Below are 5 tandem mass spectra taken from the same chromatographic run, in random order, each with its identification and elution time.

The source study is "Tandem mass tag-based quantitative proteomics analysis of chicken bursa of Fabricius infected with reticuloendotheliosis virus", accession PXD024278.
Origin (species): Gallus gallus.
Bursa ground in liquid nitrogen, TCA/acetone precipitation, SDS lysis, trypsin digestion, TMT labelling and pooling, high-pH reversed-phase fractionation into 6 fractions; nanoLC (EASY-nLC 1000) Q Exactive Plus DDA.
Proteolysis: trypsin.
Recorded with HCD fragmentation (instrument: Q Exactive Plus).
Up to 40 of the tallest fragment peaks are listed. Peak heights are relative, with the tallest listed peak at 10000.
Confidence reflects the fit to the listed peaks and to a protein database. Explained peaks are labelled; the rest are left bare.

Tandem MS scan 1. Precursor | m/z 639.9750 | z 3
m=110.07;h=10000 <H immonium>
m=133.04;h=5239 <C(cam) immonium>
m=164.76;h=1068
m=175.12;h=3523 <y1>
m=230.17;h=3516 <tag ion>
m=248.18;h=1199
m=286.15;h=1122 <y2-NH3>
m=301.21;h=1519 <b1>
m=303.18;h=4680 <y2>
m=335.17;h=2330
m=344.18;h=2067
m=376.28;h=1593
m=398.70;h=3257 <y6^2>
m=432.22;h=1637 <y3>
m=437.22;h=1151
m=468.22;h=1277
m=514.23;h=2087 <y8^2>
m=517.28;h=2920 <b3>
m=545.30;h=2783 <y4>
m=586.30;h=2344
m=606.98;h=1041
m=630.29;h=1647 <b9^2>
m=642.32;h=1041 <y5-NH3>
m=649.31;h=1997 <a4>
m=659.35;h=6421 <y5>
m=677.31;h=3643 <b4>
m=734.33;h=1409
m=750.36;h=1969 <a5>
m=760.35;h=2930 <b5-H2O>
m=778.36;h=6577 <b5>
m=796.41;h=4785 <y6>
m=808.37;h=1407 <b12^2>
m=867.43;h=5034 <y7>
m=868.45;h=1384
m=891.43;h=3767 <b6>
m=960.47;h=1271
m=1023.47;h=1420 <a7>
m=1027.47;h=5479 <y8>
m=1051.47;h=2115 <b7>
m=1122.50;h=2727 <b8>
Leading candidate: (+229.16)-ASEC(+57.02)TLC(+57.02)AHNLEQR
Estimated confidence: 99%
Not ruled out: -
Recorded at 12.5 min

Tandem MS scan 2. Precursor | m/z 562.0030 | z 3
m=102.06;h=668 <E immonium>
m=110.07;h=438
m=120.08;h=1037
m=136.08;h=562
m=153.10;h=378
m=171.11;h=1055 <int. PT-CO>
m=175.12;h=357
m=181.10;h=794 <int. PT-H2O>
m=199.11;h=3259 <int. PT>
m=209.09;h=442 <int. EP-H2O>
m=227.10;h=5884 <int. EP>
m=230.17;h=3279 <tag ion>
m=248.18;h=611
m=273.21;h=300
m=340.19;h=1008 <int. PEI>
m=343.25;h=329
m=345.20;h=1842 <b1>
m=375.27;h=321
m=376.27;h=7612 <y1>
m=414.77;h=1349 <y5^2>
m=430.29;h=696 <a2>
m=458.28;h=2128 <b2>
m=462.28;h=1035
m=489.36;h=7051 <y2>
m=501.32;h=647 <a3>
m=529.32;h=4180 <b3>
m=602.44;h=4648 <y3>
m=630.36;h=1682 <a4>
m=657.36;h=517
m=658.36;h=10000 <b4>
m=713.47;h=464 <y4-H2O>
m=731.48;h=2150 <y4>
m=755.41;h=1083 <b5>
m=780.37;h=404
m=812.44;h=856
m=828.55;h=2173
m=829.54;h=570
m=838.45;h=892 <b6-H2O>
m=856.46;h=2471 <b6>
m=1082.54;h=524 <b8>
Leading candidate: (+229.16)-DLAEPTPEILK(+229.16)
Estimated confidence: 99%
Not ruled out: -
Recorded at 26.7 min

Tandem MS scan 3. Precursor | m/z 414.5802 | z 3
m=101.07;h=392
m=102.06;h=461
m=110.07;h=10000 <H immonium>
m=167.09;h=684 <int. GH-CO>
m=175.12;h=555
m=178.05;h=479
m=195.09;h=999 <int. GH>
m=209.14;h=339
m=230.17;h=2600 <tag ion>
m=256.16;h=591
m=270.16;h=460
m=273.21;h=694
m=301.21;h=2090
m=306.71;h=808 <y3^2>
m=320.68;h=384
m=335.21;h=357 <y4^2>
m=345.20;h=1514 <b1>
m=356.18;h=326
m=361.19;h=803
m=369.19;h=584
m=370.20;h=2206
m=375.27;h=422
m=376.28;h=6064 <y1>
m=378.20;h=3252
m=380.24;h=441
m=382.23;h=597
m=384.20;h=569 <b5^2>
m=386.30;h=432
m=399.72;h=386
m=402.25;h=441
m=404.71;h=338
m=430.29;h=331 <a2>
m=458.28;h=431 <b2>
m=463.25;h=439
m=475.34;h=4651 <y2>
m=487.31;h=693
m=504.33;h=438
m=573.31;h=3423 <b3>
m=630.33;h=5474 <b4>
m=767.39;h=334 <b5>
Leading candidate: (+229.16)-DIN(+0.98)GHVK(+229.16)
Estimated confidence: 99%
Not ruled out: -
Recorded at 12.2 min

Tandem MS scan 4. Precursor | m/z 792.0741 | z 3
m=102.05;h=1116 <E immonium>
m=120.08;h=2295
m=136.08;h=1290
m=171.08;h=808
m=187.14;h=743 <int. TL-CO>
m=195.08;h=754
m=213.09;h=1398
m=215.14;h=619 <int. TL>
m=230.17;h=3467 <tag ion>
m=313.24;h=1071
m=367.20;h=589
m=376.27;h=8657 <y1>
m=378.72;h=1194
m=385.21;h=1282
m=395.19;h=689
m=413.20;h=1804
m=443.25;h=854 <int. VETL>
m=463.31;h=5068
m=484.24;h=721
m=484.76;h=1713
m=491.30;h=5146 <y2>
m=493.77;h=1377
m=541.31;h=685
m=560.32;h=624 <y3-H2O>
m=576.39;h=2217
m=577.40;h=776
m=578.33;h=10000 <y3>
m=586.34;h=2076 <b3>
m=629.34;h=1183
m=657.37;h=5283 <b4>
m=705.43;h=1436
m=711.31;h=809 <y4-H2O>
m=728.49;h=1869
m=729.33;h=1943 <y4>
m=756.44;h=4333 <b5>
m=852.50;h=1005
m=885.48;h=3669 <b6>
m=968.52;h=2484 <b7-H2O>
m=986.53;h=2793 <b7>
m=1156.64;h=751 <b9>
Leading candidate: (+229.16)-NLEAVETLGSTSTIC(+47.98)SDK(+229.16)
Estimated confidence: 90%
Not ruled out: -
Recorded at 27.7 min

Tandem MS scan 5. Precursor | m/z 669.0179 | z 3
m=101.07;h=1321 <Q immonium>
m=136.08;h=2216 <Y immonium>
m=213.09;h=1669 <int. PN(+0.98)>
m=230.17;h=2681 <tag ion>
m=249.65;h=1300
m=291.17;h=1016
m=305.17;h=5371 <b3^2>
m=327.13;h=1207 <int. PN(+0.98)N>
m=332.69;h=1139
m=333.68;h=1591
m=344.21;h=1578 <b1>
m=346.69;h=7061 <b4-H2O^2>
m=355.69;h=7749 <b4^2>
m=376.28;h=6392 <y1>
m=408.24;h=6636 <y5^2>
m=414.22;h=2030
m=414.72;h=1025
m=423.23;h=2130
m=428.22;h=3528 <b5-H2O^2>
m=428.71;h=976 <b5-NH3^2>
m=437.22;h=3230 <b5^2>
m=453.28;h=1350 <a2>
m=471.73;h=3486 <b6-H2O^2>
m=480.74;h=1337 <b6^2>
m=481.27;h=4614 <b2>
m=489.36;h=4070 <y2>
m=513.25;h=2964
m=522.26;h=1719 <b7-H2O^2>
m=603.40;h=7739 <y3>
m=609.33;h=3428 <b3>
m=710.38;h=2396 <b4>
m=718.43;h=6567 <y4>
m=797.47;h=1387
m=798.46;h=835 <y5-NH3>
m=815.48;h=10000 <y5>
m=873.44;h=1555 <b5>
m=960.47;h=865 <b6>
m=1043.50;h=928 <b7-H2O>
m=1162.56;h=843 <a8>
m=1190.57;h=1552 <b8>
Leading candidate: (+229.16)-NHQTYSTEPN(+0.98)NLK(+229.16)
Estimated confidence: 90%
Not ruled out: (+229.16)-NHQTYSTEPNN(+0.98)LK(+229.16) (10%)
Too few site-determining ions to place the modification firmly.
Recorded at 12.2 min